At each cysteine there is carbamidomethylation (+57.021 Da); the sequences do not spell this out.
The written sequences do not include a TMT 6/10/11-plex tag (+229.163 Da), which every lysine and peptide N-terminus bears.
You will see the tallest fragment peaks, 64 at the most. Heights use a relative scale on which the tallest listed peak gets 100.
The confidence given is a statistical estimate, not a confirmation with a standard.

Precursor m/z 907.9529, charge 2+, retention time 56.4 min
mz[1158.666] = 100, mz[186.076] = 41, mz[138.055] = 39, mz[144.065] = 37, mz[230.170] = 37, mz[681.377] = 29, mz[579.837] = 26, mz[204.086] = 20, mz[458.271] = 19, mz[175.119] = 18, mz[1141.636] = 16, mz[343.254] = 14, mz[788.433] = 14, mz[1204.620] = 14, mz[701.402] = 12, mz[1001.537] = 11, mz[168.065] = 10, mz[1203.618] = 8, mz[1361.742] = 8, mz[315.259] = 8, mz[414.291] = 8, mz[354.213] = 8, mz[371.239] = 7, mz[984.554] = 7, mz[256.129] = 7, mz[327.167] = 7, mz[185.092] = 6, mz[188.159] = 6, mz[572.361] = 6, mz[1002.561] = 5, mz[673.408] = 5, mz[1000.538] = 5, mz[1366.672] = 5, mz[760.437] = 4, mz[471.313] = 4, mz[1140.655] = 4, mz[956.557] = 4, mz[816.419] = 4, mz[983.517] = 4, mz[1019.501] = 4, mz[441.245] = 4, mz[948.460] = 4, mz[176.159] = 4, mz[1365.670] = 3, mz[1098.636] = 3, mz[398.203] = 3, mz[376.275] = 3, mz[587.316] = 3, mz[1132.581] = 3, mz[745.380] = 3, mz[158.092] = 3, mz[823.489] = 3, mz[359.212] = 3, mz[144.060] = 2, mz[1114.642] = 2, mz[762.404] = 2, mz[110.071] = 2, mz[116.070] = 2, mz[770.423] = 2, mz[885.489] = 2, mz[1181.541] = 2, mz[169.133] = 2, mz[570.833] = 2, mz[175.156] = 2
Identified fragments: tag ion (230.17) | a1 (315.26) | b1 (343.25) | b2 (414.29) | b3 (471.31) | b9²⁺ (570.83) | b4 (572.36) | a5 (673.41) | b5 (701.40) | a6 (760.44) | b6-H2O (770.42) | b6 (788.43) | b7 (885.49) | a8 (956.56) | b8 (984.55) | b9 (1140.66)
Rank 1: LAGTESPVREEPGED
Confidence: fairly high
PTMs: only the fixed ones | Elemental formula: C73[13C]4H124N19[15N]O30 | Error: +0.9 ppm | Cleavages seen: 9 of 14 | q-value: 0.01 | From protein: Transferrin receptor protein 1 (TFRC, P02786) | Precursor neutral mass: 1813.891 Da | Peptide ends: one end was not made by the enzyme | Order not fixed by the main ion series: E10-D15

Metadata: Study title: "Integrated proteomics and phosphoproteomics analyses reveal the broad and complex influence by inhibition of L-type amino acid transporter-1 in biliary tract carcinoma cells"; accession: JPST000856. The sample comes from Homo sapiens. Sample details: strain: KKU-100; material: biliary tract cancer cells; extract: whole proteome. Protease: trypsin. Measured on Q Exactive.